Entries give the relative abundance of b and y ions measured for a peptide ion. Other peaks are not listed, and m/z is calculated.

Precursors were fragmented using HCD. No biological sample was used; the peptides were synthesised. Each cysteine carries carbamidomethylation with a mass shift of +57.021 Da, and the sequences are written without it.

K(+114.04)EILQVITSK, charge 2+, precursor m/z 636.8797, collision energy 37
147.113 ... 31 [y1]
234.145 ... 62 [y2]
335.193 ... 100 [y3]
338.205 ... 4 [y6(2+)]
363.711 ... 3 [b5(2+)]
372.188 ... 30 [b2]
413.245 ... 2 [b6(2+)]
448.277 ... 55 [y4]
485.272 ... 41 [b3]
520.311 ... 4 [b8(2+)]
547.345 ... 32 [y5]
598.356 ... 16 [b4]
675.404 ... 25 [y6]
726.414 ... 21 [b5]
788.488 ... 48 [y7]
825.483 ... 22 [b6]
901.572 ... 47 [y8]
938.567 ... 3 [b7]
1030.614 ... 20 [y9]

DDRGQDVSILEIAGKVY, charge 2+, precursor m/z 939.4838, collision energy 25
281.150 ... 3 [y2]
387.162 ... 1 [b3]
409.245 ... 4 [y3]
466.266 ... 7 [y4]
537.303 ... 9 [y5]
550.273 ... 3 [b10(2+)]
572.242 ... 2 [b5]
614.794 ... 12 [b11(2+)]
650.387 ... 4 [y6]
671.336 ... 3 [b12(2+)]
687.269 ... 10 [b6]
706.854 ... 3 [b13(2+)]
735.365 ... 3 [b14(2+)]
779.430 ... 2 [y7]
786.338 ... 5 [b7]
799.413 ... 10 [b15(2+)]
824.457 ... 10 [y15(2+)]
848.947 ... 100 [b16(2+)]
873.370 ... 2 [b8]
881.970 ... 15 [y16(2+)]
892.514 ... 3 [y8]
986.454 ... 8 [b9]
1092.630 ... 2 [y10]
1099.538 ... 6 [b10]
1191.698 ... 3 [y11]
1228.580 ... 9 [b11]
1341.664 ... 7 [b12]
1412.702 ... 7 [b13]
1469.723 ... 3 [b14]

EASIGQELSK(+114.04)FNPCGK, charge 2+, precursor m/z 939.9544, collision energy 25
147.113 ... 7 [y1]
204.134 ... 11 [y2]
288.119 ... 19 [b3]
461.218 ... 100 [y4]
575.261 ... 42 [y5]
586.283 ... 9 [b6]
715.326 ... 17 [b7]
722.329 ... 51 [y6]
739.856 ... 58 [y12(2+)]
796.398 ... 32 [y13(2+)]
828.410 ... 12 [b8]
839.914 ... 67 [y14(2+)]
875.433 ... 16 [y15(2+)]
964.467 ... 32 [y7]
1051.499 ... 87 [y8]
1157.580 ... 9 [b10]
1164.583 ... 44 [y9]
1293.626 ... 40 [y10]
1304.648 ... 17 [b11]
1418.691 ... 38 [b12]
1421.684 ... 17 [y11]
1478.706 ... 47 [y12]

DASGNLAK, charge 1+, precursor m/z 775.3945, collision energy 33
147.113 ... 18 [y1]
187.071 ... 19 [b2]
218.150 ... 45 [y2]
274.103 ... 21 [b3]
331.125 ... 7 [b4]
331.234 ... 60 [y3]
445.168 ... 89 [b5]
445.277 ... 18 [y4]
502.298 ... 32 [y5]
558.252 ... 100 [b6]
589.330 ... 43 [y6]
629.289 ... 22 [b7]
660.367 ... 39 [y7]

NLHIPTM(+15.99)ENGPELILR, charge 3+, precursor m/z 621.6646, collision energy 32
175.119 ... 32 [y1]
228.134 ... 7 [b2]
288.169 ... 1 [b5(2+)]
288.203 ... 39 [y2]
338.692 ... 3 [b6(2+)]
365.193 ... 98 [b3]
370.737 ... 59 [y6(2+)]
399.248 ... 8 [y7(2+)]
401.287 ... 55 [y3]
412.210 ... 8 [b7(2+)]
476.731 ... 4 [b8(2+)]
478.277 ... 100 [b4]
514.371 ... 70 [y4]
533.753 ... 2 [b9(2+)]
562.264 ... 6 [b10(2+)]
575.330 ... 4 [b5]
643.414 ... 44 [y5]
675.311 ... 1 [b12(2+)]
676.378 ... 21 [b6]
693.358 ... 5 [y12(2+)]
740.466 ... 83 [y6]
797.488 ... 85 [y7]
818.430 ... 2 [y14(2+)]
823.413 ... 12 [b7]
911.531 ... 31 [y8]
952.456 ... 9 [b8]
1040.573 ... 21 [y9]
1066.499 ... 3 [b9]
1123.520 ... 5 [b10]
1385.709 ... 1 [y12]

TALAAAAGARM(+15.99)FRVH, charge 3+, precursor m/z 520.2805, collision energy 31
156.077 ... 7 [y1]
173.092 ... 44 [b2]
286.176 ... 16 [b3]
357.213 ... 4 [b4]
428.250 ... 1 [b5]
495.259 ... 5 [y8(2+)]
499.287 ... 2 [b6]
530.777 ... 9 [y9(2+)]
566.296 ... 24 [y10(2+)]
570.325 ... 11 [b7]
601.814 ... 68 [y11(2+)]
637.333 ... 100 [y12(2+)]
693.875 ... 86 [y13(2+)]
729.393 ... 10 [y14(2+)]